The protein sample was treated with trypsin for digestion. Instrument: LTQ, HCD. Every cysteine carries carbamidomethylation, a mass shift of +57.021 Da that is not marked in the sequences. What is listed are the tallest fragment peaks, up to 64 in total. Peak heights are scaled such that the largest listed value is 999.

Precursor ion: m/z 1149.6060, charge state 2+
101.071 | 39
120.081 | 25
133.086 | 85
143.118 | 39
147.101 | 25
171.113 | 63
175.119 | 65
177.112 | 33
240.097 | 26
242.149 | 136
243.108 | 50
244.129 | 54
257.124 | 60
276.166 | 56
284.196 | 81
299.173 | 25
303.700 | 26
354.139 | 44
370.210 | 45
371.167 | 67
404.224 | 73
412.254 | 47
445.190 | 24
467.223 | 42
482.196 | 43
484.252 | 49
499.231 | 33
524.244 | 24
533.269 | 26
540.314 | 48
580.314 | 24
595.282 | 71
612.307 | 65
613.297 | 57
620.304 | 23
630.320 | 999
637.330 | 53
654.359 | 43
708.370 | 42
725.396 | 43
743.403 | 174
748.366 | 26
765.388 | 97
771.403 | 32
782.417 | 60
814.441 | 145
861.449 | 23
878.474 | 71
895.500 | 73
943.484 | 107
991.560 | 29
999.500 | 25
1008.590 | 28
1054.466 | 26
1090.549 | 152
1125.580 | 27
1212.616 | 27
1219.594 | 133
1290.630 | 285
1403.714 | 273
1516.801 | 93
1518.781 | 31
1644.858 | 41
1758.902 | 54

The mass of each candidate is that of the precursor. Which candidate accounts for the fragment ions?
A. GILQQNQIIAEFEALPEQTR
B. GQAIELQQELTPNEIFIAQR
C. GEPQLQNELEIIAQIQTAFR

GILQQNQIIAEFEALPEQTR (A). Per candidate, the matched b and y ions number 23 for A, 3 for B and 1 for C.

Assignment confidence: high
Fragment annotation:
Q immonium	101.07
F immonium	120.08
a2	143.12
b2	171.11
y1	175.12
int LQ	242.15
int QN	243.11
int QQ	257.12
y2	276.17
b3	284.20
int LQQ	370.21
int QQN	371.17
y3	404.22
b4	412.25
int LQQN	484.25
y4	533.27
b5	540.31
y5-H2O	612.31
y5-NH3	613.30
y5	630.32
b6-NH3	637.33
b6	654.36
y6-H2O	725.40
y6	743.40
b7-NH3	765.39
b7	782.42
y7	814.44
b8-NH3	878.47
b8	895.50
y8	943.48
b9-NH3	991.56
y17-NH3++	999.50
b9	1008.59
y9	1090.55
y10	1219.59
y11	1290.63
y12	1403.71
y13	1516.80
y14	1644.86
y15	1758.90